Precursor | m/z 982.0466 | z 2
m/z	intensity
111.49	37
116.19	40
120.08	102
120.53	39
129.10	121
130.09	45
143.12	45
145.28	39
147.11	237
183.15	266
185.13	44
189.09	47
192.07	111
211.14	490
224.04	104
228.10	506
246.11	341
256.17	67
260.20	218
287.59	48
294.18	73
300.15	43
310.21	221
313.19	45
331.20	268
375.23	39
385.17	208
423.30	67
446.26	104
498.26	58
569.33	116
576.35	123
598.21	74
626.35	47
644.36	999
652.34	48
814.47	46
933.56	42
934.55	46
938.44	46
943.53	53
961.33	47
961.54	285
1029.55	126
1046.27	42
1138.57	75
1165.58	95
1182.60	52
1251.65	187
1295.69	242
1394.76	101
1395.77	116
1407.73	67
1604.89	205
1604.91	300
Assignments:
147.11  y1
260.20  y2
375.23  y3
446.26  y4
644.36  y6
814.47  y8
1029.55  y11
1182.60  y12
1295.69  y13
1394.76  y14
1604.91  y16
189.09  b2
246.11  b3
569.33  b6
934.55  b9
129.10  y1-H2O
130.09  y1-NH3
626.35  y6-H2O
1165.58  y12-NH3
228.10  b3-H2O
183.15  LP-CO internal
211.14  LP internal
300.15  ADI internal
310.21  PLV internal
385.17  PTAD internal
423.30  LPLV internal
576.35  PLVLH[Oxidation] internal
1395.77  y14 M+1
Rank 1: STGLPLVLH[Oxidation]GGTGIPTADIK
Conf.: fairly high, 90%
Theoretical neutral mass: 1962.0786 Da
From protein: Probable fructose-bisphosphate aldolase (fbaA, P13243)
Observed mass: 1962.079 Da
Order taken from the database: S1-T2, P5-L6, G10-T12, G13-I14, P15-T16

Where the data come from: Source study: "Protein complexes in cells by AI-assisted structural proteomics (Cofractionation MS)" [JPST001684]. Organism of origin: Bacillus subtilis subsp. subtilis str. 168. Recorded for this sample: strain: 168. Protein cleavage by trypsin. The mass spectrometer used for acquisition was Q Exactive.